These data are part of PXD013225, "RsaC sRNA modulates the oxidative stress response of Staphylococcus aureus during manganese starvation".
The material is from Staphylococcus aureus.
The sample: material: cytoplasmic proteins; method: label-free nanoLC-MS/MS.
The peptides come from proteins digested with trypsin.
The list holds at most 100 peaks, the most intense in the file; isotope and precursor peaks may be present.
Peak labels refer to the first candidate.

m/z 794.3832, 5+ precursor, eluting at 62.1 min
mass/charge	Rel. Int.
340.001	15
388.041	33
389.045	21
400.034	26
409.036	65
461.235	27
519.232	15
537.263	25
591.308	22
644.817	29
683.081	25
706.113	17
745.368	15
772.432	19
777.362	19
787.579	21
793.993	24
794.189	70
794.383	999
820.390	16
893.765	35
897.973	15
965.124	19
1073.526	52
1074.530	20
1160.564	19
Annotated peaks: nothing assigned
Top hit: none found
Observed mass: 3966.880 Da